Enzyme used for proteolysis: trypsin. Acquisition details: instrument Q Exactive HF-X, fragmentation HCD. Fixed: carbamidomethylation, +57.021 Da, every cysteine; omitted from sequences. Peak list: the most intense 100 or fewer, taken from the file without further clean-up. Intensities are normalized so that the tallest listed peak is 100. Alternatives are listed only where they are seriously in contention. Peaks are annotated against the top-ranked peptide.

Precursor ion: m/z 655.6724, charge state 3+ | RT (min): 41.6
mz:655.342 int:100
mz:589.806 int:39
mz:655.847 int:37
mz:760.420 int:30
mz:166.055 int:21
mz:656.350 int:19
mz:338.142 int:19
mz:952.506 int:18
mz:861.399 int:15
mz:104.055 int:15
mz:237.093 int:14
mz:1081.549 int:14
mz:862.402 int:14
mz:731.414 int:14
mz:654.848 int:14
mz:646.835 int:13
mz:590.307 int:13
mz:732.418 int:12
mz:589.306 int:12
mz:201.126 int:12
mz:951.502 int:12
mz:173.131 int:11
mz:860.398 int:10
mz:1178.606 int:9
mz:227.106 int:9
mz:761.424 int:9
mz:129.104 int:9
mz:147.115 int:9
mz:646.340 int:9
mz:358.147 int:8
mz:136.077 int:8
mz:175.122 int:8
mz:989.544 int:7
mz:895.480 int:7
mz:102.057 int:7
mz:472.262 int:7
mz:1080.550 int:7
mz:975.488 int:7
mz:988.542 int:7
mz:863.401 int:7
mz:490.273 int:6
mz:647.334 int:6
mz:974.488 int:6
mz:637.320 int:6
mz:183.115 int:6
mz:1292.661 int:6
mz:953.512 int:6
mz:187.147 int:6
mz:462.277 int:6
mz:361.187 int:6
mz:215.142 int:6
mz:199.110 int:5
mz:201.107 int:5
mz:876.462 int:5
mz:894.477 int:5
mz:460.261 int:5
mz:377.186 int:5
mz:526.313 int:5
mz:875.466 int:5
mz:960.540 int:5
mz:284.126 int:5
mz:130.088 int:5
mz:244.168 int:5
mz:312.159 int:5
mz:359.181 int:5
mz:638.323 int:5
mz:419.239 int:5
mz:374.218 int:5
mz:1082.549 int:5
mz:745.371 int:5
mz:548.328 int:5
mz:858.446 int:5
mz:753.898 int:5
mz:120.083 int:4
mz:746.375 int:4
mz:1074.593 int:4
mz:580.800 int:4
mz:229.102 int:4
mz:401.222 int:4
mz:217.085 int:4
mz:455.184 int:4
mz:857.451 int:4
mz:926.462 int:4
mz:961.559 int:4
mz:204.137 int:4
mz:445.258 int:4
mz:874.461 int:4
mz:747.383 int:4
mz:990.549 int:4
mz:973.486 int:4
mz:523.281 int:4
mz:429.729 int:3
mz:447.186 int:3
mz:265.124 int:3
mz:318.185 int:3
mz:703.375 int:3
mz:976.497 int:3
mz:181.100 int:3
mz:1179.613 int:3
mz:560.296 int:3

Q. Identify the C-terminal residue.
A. K (lysine).

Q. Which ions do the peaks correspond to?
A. y6 (760.420); imm(M) (104.055); y11²⁺ (646.835); b2 (201.126); a2 (173.131); y6 M+1 (761.424); y1-H2O (129.104); y1 (147.115); y5-NH3 (646.340); imm(E) (102.057); y8-NH3²⁺ (472.262); y11²⁺ M+1 (647.334); b2-H2O (183.115); y11 (1292.661); y8 (960.540); y1-NH3 (130.088); b3-H2O (312.159); y13²⁺ (753.898); y9 (1074.593); y16²⁺ (926.462); y12²⁺ (703.375)

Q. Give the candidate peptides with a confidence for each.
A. LSEETLSMNSIPHHIEK
How sure: 0.99

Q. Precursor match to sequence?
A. We calculate m/z 655.6631, so the error is +14.3 ppm.

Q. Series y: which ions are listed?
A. y1, y6, y8, y9, y11, y12, y13 and y16.